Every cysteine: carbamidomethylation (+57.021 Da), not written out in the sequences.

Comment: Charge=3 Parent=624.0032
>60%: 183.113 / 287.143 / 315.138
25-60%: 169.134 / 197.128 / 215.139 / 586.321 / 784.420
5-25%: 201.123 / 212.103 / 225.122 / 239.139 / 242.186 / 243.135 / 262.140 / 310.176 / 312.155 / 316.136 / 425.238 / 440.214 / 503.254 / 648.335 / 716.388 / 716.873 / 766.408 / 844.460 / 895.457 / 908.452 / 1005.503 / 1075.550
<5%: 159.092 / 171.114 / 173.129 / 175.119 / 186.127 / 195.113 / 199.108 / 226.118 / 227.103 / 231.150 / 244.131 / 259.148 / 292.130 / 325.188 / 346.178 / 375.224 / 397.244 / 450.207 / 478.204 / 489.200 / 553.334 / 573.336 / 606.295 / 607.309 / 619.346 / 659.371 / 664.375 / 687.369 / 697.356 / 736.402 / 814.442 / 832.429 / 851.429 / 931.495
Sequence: ELPVDLKYQPTPNIDK
Probability correct: 0.99
Mods: none
Monoisotopic mass: 1868.9884 Da
Mass error: -0.3 ppm
Backbone bonds with an ion: 7 of 15
Neutral mass: 1868.988 Da
Marked peaks: 262.140 -> y2 | 375.224 -> y3 | 586.321 -> y5 | 687.369 -> y6 | 784.420 -> y7 | 1075.550 -> y9 | 814.442 -> y14^2+ | 243.135 -> b2 | 244.131 -> y2-H2O | 766.408 -> y7-H2O | 895.457 -> y8-NH3 | 225.122 -> b2-H2O | 215.139 -> a2 | 312.155 -> int. PVD | 325.188 -> int. PNI | 425.238 -> int. LPVD | 440.214 -> int. PNID | 553.334 -> int. PVDLK

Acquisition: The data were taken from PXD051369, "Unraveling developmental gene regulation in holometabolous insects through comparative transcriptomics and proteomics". The sample was obtained from Bombyx mori. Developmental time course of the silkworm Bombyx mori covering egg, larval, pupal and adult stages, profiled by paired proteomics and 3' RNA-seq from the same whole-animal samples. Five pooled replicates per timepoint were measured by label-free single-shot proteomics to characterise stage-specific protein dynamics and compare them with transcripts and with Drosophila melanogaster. Recorded for this sample: material: whole animal; time: egg, freshly laid (white); stage: egg. Enzyme used for proteolysis: trypsin. Acquisition details: instrument Orbitrap Exploris 480, fragmentation HCD.